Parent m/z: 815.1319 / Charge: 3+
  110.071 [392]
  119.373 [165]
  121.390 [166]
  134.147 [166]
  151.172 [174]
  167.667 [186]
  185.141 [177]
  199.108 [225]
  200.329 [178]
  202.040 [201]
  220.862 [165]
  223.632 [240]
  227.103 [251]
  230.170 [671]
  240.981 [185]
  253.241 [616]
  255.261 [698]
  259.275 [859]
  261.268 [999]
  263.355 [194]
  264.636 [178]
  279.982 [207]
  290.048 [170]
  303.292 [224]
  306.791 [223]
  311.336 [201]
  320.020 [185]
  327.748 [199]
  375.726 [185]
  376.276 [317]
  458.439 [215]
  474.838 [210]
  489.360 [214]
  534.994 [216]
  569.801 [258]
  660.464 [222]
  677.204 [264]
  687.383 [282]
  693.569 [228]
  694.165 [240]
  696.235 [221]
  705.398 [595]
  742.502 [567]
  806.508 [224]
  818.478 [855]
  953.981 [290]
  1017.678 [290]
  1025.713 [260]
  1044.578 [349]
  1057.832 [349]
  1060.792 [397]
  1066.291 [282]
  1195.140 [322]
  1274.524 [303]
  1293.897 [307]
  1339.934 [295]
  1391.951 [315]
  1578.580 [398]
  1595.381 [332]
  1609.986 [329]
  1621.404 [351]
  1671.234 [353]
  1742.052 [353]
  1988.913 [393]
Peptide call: (tmt)-STVSTIPEIASASNNPGVLK(tmt) 90%
Monoisotopic mass: 2442.3735 Da | Error: +0.1 ppm | Bonds covered: 6 of 19 | Protein: PH domain-containing protein (MGAL_10B059116, A0A8B6G8F8) | Taxon: Mytilus galloprovincialis | Observed mass: 2442.374 Da | Order not shown by the fragments: S1-T5, P7-E8, I9-N15, P16-V18
Identified fragments:
ion	m/z
tag ion	230.170
y1	376.276
y2	489.360
b5-H2O	687.383
b5	705.398
y5	742.502
b6	818.478
b8	1044.578

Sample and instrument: Organism of origin: Mytilus galloprovincialis. Conditions of this sample: run type: fraction series; material: gills; mixed conditions: control, solvent control (acetone) and TDCPP 10 µg/L at 7 and 28 days; extract: high pH reversed-phase peptide fraction; fraction: fraction 6. For digestion, trypsin was used. These spectra were measured on LTQ Orbitrap Elite.